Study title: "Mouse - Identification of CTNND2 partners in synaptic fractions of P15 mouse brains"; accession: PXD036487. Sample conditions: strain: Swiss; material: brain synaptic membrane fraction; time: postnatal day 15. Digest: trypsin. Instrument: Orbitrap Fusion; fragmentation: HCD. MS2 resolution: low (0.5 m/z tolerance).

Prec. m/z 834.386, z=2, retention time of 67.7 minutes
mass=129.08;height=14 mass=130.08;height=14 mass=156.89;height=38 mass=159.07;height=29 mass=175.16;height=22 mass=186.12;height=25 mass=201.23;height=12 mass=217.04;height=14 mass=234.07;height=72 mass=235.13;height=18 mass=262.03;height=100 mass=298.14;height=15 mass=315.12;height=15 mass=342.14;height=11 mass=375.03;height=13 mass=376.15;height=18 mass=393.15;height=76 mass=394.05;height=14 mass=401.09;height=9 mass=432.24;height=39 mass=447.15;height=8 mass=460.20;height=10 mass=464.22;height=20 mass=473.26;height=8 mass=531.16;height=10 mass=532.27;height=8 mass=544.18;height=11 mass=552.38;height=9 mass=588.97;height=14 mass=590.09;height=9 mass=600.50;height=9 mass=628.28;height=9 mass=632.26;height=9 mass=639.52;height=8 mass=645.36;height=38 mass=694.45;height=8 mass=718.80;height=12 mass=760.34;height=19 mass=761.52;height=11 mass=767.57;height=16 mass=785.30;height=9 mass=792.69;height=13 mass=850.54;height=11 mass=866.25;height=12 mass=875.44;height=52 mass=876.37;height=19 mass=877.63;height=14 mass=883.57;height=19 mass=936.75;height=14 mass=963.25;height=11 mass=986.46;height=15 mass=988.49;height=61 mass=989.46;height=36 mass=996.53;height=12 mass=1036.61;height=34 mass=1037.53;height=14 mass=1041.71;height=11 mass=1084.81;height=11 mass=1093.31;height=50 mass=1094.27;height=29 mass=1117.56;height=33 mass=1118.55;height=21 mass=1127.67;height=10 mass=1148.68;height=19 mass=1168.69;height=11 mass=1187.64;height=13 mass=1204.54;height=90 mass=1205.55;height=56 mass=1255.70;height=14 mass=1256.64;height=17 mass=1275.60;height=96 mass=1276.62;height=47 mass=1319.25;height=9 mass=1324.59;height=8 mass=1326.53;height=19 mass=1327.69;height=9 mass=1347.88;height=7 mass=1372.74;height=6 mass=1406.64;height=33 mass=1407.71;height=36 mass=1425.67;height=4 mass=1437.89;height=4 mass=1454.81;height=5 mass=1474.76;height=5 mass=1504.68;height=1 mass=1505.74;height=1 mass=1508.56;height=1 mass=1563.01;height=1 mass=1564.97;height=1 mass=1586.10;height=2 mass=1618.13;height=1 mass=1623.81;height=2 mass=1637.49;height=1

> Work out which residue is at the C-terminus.
That is arginine (R).

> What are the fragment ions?
175.16: y_1 +R; 432.24: y_4 +GLS; 645.36: y_6 +NV; 760.34: y_7 +D; 875.44: y_8 +D; 988.49: y_9 +L; 1117.56: y_10 +E; 1204.54: y_11 +S; 1275.60: y_12 +A; 1406.64: y_13 +M; 393.15: b_3 +NFM; 464.22: b_4 +A; 628.28: y_6-NH3; 376.15: b_3-NH3; 447.15: b_4-NH3; 234.07: a_2; 262.03: b_2 or y_2; 394.05: b_3 iso1; 761.52: y_7 iso1; 876.37: y_8 iso1; 989.46: y_9 iso1; 1118.55: y_10 iso1; 1205.55: y_11 iso1; 1276.62: y_12 iso1; 1407.71: y_13 iso1

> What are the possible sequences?
NFMASELDDNVGLSR, 0.99